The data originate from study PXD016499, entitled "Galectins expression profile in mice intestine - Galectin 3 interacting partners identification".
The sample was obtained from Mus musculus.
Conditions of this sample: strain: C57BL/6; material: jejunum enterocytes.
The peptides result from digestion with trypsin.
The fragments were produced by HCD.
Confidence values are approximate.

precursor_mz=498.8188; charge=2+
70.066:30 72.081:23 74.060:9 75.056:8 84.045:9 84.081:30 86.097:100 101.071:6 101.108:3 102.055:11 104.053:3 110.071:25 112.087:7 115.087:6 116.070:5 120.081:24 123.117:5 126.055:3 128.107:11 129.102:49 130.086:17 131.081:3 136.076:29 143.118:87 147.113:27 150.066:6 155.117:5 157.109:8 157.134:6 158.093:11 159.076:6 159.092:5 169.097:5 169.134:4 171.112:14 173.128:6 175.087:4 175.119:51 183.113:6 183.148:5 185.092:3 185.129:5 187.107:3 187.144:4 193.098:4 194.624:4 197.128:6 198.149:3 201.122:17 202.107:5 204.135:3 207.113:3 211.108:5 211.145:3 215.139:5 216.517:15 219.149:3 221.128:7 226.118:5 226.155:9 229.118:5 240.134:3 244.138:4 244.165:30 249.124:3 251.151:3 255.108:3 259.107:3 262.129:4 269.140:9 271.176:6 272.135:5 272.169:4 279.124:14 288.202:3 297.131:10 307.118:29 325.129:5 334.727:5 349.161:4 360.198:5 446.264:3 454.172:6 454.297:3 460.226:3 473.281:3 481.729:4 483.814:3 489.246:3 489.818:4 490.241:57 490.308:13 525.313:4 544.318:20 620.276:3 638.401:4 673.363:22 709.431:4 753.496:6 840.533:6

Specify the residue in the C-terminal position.
Arginine (R)

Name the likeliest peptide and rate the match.
RSPALIALR (prob. 0.99)

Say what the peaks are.
70.066 immonium P, 86.097 immonium L/I, 112.087 immonium R-NH3, 157.109 y1-H2O, 158.093 y1-NH3, 175.119 y1, 244.138 b2, 271.176 y2-NH3, 288.202 y2, 489.818 precursor-H2O++, 490.308 precursor-NH3++, 525.313 b5, 638.401 b6, 709.431 b7, 753.496 y7, 840.533 y8

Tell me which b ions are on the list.
b2, b5, b6 and b7.

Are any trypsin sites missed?
The number of missed sites is 1: after R1.

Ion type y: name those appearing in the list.
y1, y2, y7 and y8.